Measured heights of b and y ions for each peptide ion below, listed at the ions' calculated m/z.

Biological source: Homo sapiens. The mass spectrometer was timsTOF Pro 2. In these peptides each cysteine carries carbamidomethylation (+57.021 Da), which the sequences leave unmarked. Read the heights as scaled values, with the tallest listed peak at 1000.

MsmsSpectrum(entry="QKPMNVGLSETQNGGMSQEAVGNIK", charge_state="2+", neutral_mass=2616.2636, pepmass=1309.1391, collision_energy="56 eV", data=[
    (431.2613,1000,"y(4)"),
    (530.3297,445,"y(5)"),
    (601.3668,645,"y(6)"),
    (698.3654,974,"b(6)"),
    (730.4094,426,"y(7)"),
    (868.4709,368,"b(8)"),
    (1185.5933,355,"b(11)"),
    (1190.5834,264,"y(12)")
])

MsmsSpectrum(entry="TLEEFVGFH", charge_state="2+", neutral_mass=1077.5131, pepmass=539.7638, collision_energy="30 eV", data=[
    (215.1390,848,"b(2)"),
    (360.1666,862,"y(3)"),
    (473.2242,1000,"b(4)"),
    (606.3035,529,"y(5)"),
    (735.3461,551,"y(6)"),
    (864.3887,942,"y(7)"),
    (977.4727,652,"y(8)")
])

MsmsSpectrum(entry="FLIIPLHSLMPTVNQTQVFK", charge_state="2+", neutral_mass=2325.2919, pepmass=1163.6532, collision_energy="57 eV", data=[
    (374.2438,512,"b(3)"),
    (521.3082,553,"y(4)"),
    (622.3559,732,"y(5)"),
    (750.4145,1000,"y(6)"),
    (921.5557,626,"b(8)"),
    (1034.6398,423,"b(9)"),
    (1161.6262,756,"y(10)"),
    (1292.6667,366,"y(11)"),
    (1405.7509,211,"y(12)")
])

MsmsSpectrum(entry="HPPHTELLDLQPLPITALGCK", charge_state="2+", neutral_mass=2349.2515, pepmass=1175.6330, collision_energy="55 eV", data=[
    (364.1649,615,"y(3)"),
    (477.2490,933,"y(4)"),
    (548.2861,682,"y(5)"),
    (570.2783,519,"b(5)"),
    (649.3338,370,"y(6)"),
    (859.4706,1000,"y(8)"),
    (925.4890,948,"b(8)"),
    (1040.5160,378,"b(9)")
])

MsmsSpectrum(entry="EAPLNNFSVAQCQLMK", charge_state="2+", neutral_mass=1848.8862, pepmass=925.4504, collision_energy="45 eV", data=[
    (411.2238,161,"b(4)"),
    (525.2667,425,"b(5)"),
    (639.3097,368,"b(6)"),
    (679.3266,1000,"y(5)"),
    (786.3781,415,"b(7)"),
    (807.3851,492,"y(6)"),
    (873.4101,746,"b(8)"),
    (878.4223,865,"y(7)"),
    (977.4907,104,"y(8)"),
    (1064.5227,124,"y(9)"),
    (1211.5912,409,"y(10)"),
    (1325.6340,409,"y(11)"),
    (1439.6770,326,"y(12)")
])

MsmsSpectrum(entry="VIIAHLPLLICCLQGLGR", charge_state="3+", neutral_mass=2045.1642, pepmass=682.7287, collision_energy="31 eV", data=[
    (267.6736,505,"b(5)^2"),
    (345.2245,478,"y(3)"),
    (397.2809,533,"b(4)"),
    (402.2459,1000,"y(4)"),
    (482.2286,628,"y(8)^2"),
    (485.8260,417,"b(9)^2"),
    (530.3045,456,"y(5)"),
    (534.3398,733,"b(5)"),
    (538.7706,605,"y(9)^2"),
    (643.3886,700,"y(6)"),
    (647.4239,683,"b(6)"),
    (744.4767,500,"b(7)"),
    (803.4193,439,"y(7)"),
    (851.4808,867,"b(15)^2"),
    (857.5607,794,"b(8)"),
    (963.4499,728,"y(8)"),
    (970.6448,433,"b(9)"),
    (1076.5339,244,"y(9)"),
    (1083.7289,300,"b(10)"),
    (1189.6180,283,"y(10)"),
    (1399.7549,456,"y(12)"),
    (1403.7902,256,"b(12)")
])

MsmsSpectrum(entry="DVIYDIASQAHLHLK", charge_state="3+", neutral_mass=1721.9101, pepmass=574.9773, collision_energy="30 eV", data=[
    (502.7854,645,"y(9)^2"),
    (510.3398,706,"y(4)"),
    (559.3275,861,"y(10)^2"),
    (607.2960,361,"b(11)^2"),
    (616.8409,578,"y(11)^2"),
    (647.3987,194,"y(5)"),
    (698.3726,678,"y(12)^2"),
    (718.4359,1000,"y(6)"),
    (754.9146,533,"y(13)^2"),
    (804.4489,122,"y(14)^2"),
    (846.4944,444,"y(7)"),
    (933.5265,411,"y(8)"),
    (1004.5636,328,"y(9)"),
    (1232.6746,422,"y(11)")
])

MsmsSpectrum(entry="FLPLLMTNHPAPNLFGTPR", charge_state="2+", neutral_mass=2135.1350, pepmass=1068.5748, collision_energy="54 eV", data=[
    (358.2125,650,"b(3)"),
    (471.2966,488,"b(4)"),
    (584.3807,431,"b(5)"),
    (715.4211,625,"b(6)"),
    (804.4363,844,"y(7)"),
    (816.4688,750,"b(7)"),
    (901.4890,744,"y(8)"),
    (930.5117,331,"b(8)"),
    (972.5261,1000,"y(9)"),
    (1067.5707,62,"b(9)"),
    (1069.5789,875,"y(10)"),
    (1206.6378,356,"y(11)"),
    (1552.7689,375,"y(14)")
])

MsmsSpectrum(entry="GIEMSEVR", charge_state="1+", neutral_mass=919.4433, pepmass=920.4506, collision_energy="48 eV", data=[
    (274.1874,670,"y(2)"),
    (490.2620,902,"y(4)"),
    (518.2279,306,"b(5)"),
    (621.3025,1000,"y(5)"),
    (746.3389,532,"b(7)")
])

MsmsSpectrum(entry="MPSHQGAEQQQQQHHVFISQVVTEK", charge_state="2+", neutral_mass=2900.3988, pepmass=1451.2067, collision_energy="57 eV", data=[
    (476.2715,667,"y(4)"),
    (638.2715,1000,"b(6)"),
    (903.5146,817,"y(8)"),
    (1050.5830,720,"y(9)"),
    (1149.6514,548,"y(10)")
])

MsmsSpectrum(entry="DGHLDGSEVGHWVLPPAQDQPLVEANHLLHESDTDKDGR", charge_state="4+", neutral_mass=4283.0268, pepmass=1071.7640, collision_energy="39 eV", data=[
    (538.2256,247,"b(5)"),
    (552.7389,968,"b(11)^2"),
    (645.7785,479,"b(12)^2"),
    (682.2791,382,"b(7)"),
    (691.3369,290,"y(6)"),
    (695.3127,586,"b(13)^2"),
    (751.8548,693,"b(14)^2"),
    (800.3812,602,"b(15)^2"),
    (811.3217,167,"b(8)"),
    (893.3959,355,"y(8)"),
    (967.4116,365,"b(10)"),
    (1073.5298,747,"y(19)^2"),
    (1104.4705,436,"b(11)"),
    (1159.4974,204,"y(10)"),
    (1195.0725,409,"y(21)^2"),
    (1259.1018,344,"y(22)^2"),
    (1385.6655,1000,"y(12)"),
    (1389.6182,247,"b(13)"),
    (1391.6732,436,"y(25)^2"),
    (1497.7494,172,"y(27)^2"),
    (1502.7023,446,"b(14)")
])